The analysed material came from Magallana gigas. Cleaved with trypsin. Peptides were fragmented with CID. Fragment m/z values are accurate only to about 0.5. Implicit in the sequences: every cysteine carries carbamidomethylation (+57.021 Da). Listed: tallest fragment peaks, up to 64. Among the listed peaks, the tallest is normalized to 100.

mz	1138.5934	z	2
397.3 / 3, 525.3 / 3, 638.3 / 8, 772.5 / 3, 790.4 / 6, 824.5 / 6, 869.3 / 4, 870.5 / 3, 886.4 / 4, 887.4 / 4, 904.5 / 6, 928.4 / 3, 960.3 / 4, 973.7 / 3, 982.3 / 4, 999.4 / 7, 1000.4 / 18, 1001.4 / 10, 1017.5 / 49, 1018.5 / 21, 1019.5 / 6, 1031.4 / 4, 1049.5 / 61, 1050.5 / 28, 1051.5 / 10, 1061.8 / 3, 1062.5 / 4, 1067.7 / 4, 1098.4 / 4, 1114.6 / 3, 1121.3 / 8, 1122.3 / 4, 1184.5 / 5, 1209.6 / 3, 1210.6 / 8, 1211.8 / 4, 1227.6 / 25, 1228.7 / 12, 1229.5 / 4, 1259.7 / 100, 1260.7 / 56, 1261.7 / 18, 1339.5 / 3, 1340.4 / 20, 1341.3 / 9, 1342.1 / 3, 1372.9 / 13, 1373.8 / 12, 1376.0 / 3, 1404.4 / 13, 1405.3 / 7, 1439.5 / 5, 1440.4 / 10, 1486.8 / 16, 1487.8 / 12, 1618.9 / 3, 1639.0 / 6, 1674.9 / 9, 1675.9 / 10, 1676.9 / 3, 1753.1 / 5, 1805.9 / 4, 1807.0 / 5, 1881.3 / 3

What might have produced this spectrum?
- AASQLMGMNLPLPQSVLQSYK (confidence 99%)

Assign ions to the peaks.
397.3 y3 +SYK, 525.3 y4 +Q, 638.3 y5 +L, 824.5 y7 +SV, 1049.5 y9 +PQ, 1259.7 y11 +PL, 1372.9 y12 +L, 1486.8 y13 +N, 1674.9 y15 +GM, 1805.9 y16 +M, 1067.7 y19^2+ +SQL, 790.4 b8, 904.5 b9 +N, 1017.5 b10 +L, 1114.6 b11 +P, 1227.6 b12 +L, 772.5 b8-H2O, 886.4 b9-H2O, 887.4 b9-NH3, 999.4 b10-H2O, 1000.4 b10-NH3, 1209.6 b12-H2O, 1210.6 b12-NH3, 1001.4 b10-NH3 isotope, 1018.5 b10 isotope, 1050.5 y9 isotope, 1228.7 b12 isotope, 1260.7 y11 isotope, 1373.8 y12 isotope, 1487.8 y13 isotope, 1675.9 y15 isotope, 1807.0 y16 isotope

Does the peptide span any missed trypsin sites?
No missed cleavages.

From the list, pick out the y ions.
y3, y4, y5, y7, y9, y11, y12, y13, y15, y16 and y19.